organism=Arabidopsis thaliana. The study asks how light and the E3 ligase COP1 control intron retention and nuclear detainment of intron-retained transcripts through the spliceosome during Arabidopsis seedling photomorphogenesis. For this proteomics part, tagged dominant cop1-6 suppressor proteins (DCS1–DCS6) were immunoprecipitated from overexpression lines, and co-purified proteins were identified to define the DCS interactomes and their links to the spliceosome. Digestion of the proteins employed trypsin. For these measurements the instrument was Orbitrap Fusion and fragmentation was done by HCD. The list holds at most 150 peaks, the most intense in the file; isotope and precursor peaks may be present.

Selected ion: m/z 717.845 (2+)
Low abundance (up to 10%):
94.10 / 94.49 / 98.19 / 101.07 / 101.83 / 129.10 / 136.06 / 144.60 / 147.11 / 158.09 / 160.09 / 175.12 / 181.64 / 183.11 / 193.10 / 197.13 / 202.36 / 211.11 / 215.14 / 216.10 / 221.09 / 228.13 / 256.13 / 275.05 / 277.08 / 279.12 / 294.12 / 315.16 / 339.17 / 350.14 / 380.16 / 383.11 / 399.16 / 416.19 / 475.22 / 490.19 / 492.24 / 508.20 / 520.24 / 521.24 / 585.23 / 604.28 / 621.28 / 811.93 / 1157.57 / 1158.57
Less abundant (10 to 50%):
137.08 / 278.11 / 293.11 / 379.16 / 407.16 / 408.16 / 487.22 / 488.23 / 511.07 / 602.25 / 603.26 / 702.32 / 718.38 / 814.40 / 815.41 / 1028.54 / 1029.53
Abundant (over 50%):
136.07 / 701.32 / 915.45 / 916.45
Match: GGYEITIVDASN[Ammonia-loss]GR, medium
Neutral mass: 1433.675 Da
Fragment ions: immonium Y (136.07), immonium Y isotope (137.08), y1-NH3 (158.09), y1 (175.12), GY-CO internal (193.10), IT-H2O internal (197.13), IT internal (215.14), GY internal (221.09), b3 (278.11), b3 isotope (279.12), YE internal (293.11), YE internal isotope (294.12), GYE internal (350.14), a4 (379.16), a4 isotope (380.16), y4-NH3 (399.16), b4 (407.16), b4 isotope (408.16), y4 (416.19), y5 (487.22), y5 isotope (488.23), a5 (492.24), b5 (520.24), y6 (602.25), y7 (701.32), y7 isotope (702.32), y8 (814.40), y9 (915.45), y10 (1028.54), y11 (1157.57), y11 isotope (1158.57)